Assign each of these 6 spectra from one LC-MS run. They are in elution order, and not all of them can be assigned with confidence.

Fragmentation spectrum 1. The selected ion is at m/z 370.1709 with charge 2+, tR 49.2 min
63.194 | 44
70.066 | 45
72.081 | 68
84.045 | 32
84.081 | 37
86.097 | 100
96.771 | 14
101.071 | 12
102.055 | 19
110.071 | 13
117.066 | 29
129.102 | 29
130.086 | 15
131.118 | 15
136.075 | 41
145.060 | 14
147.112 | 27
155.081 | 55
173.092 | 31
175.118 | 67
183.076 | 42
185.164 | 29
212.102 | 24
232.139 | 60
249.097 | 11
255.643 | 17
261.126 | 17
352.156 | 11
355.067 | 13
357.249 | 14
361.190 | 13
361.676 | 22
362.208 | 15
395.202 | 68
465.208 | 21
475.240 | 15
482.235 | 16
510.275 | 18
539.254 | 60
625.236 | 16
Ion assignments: 175.118 = y1; 232.139 = y2; 395.202 = y3; 482.235 = y4; 539.254 = y5; 465.208 = y4-NH3; 261.126 = y5-H2O 2+; 183.076 = b2-H2O; 102.055 = a1; 173.092 = a2; 84.045 = imm E-H2O; 136.075 = imm Y
Best hit: EAGSYGR, probability 99%

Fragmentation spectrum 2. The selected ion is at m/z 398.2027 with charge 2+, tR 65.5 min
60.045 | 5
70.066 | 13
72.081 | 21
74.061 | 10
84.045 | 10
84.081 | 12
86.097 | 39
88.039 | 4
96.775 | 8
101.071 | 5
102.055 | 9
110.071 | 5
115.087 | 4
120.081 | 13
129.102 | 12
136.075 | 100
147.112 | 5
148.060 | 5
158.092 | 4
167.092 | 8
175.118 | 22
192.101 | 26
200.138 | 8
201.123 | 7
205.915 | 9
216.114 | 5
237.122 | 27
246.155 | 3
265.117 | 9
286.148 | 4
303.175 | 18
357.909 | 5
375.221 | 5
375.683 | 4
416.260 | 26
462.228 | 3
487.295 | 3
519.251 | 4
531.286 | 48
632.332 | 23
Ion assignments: 175.118 = y1; 246.155 = y2; 303.175 = y3; 416.260 = y4; 531.286 = y5; 632.332 = y6; 265.117 = b2; 158.092 = y1-NH3; 286.148 = y3-NH3; 237.122 = a2; 74.061 = imm T; 86.097 = imm L/I; 88.039 = imm D; 136.075 = imm Y
Best hit: YTDIGAR, probability 99%

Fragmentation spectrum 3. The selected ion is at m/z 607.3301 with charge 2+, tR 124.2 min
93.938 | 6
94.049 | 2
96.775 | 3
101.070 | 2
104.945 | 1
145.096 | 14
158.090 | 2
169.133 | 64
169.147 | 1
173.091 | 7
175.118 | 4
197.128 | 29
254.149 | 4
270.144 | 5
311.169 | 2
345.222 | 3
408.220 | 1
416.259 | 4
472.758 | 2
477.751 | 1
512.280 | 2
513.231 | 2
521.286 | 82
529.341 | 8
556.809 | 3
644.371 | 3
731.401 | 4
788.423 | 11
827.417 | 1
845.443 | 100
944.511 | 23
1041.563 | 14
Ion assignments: 175.118 = y1; 345.222 = y3; 416.259 = y4; 529.341 = y5; 644.371 = y6; 731.401 = y7; 788.423 = y8; 845.443 = y9; 944.511 = y10; 472.758 = y10 2+; 1041.563 = y11; 521.286 = y11 2+; 556.809 = y12 2+; 173.091 = b2; 270.144 = b3; 158.090 = y1-NH3; 512.280 = y11-H2O 2+; 408.220 = b5-H2O; 145.096 = a2; 169.133 = int. PV-CO; 197.128 = int. PV; 254.149 = int. PVG; 311.169 = int. PVGG; 513.231 = int. PVGGSD
Best hit: TAPVGGSDLAGLR, probability 99%

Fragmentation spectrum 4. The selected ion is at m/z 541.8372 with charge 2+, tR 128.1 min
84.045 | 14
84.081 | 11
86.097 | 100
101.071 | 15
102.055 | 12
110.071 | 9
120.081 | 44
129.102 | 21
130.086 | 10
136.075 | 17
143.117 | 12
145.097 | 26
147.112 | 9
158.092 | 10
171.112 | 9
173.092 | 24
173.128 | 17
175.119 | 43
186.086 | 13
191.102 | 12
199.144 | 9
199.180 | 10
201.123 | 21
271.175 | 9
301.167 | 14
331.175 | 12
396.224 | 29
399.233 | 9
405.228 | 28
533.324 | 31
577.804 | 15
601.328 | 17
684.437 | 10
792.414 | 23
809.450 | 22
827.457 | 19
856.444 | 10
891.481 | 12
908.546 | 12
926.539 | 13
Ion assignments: 175.119 = y1; 684.437 = y6; 399.233 = b3; 908.546 = b8; 158.092 = y1-NH3; 271.175 = y2-NH3; 533.324 = p-NH3 2+; 84.045 = imm E-H2O; 86.097 = imm L/I; 102.055 = imm E
Best hit: RLEPVSLIR, probability 80%

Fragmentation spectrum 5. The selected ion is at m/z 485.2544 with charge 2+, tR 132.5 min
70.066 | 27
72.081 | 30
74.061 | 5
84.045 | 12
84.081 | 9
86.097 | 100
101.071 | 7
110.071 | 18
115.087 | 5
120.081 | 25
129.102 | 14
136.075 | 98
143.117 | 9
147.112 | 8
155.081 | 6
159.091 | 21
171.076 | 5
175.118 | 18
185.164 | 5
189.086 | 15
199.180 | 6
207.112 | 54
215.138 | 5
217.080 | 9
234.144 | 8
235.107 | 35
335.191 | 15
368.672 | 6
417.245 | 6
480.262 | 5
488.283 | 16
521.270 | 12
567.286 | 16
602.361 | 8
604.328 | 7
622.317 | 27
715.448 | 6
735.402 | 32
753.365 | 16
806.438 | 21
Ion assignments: 147.112 = y1; 234.144 = y2; 335.191 = y3; 521.270 = y4; 622.317 = y5; 735.402 = y6; 806.438 = y7; 235.107 = b2; 129.102 = y1-H2O; 207.112 = a2; 171.076 = int. TS-H2O; 189.086 = int. TS; 215.138 = int. IT; 74.061 = imm T; 84.081 = imm K-NH3; 86.097 = imm L/I; 136.075 = imm Y; 159.091 = imm W
Best hit: YAITWTSK, probability 99%

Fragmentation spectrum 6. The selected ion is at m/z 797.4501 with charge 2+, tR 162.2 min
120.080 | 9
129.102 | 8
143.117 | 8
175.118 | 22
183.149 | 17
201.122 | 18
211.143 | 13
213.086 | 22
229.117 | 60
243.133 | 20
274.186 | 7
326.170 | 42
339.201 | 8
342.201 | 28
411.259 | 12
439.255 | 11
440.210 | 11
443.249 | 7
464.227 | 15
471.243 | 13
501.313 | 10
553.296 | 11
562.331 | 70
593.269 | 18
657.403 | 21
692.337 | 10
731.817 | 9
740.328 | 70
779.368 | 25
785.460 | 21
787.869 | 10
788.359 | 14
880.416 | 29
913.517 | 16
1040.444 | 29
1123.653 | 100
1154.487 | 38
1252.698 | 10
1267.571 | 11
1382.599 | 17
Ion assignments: 175.118 = y1; 274.186 = y2; 501.313 = y4; 657.403 = y6; 785.460 = y7; 913.517 = y8; 1123.653 = y10; 562.331 = y10 2+; 1252.698 = y11; 229.117 = b2; 342.201 = b3; 471.243 = b4; 201.122 = a2; 443.249 = a4; 243.133 = int. EL; 339.201 = int. PLQ
Best hit: VELEPLQQGVQVVR, probability 99%
Probably co-isolated: LPDLNC(+57.02)TSVESAMR [z=2] - 211.143 = b2; 326.170 = b3; 439.255 = b4; 464.227 = y4; 553.296 = b5; 593.269 = y5; 692.337 = y6; 779.368 = y7; 880.416 = y8; 1040.444 = y9; 1154.487 = y10; 1267.571 = y11; 1382.599 = y12

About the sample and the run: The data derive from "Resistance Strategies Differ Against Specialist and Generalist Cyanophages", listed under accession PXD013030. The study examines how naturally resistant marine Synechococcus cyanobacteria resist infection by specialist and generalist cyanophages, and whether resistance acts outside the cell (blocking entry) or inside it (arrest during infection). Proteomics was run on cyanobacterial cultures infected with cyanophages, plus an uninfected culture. Recorded for this sample: organism: Synechococcus; treatment: cyanophage infection. Enzyme used for proteolysis: trypsin. Data were collected with HCD fragmentation on Q Exactive.